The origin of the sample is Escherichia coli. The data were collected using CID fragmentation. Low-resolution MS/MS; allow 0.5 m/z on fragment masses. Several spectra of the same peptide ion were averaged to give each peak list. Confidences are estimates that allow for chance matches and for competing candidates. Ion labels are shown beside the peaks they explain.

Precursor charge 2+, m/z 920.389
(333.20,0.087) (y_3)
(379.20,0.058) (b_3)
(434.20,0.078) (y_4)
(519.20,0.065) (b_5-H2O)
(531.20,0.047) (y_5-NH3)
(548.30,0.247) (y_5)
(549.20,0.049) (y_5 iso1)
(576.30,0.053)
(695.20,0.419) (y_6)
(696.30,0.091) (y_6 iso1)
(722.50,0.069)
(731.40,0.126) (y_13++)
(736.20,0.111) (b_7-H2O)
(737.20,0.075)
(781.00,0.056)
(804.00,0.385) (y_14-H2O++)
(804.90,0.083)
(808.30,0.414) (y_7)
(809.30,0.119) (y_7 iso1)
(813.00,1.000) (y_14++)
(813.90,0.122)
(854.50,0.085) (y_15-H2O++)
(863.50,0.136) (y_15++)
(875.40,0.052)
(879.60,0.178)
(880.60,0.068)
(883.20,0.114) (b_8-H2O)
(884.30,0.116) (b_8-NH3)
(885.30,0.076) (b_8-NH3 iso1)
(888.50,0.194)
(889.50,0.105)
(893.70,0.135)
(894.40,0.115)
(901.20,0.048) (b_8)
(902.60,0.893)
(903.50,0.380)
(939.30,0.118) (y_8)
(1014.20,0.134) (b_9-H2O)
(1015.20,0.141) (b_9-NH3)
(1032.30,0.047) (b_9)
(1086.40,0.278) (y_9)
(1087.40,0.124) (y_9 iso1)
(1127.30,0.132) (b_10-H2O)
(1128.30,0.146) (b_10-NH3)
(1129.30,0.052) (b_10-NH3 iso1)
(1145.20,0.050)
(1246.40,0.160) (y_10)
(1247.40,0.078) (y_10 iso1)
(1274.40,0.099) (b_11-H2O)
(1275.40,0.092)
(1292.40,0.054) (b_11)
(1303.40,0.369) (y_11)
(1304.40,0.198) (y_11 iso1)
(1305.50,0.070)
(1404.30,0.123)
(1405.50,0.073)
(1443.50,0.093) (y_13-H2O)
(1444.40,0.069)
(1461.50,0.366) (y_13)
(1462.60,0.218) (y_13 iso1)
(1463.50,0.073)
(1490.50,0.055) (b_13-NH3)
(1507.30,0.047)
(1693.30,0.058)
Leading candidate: NTYGTGC[Carbamidomethyl]FMLM[Oxidation]NTGEK
Chance of being right: 0.99
Theoretical neutral mass: 1838.7637 Da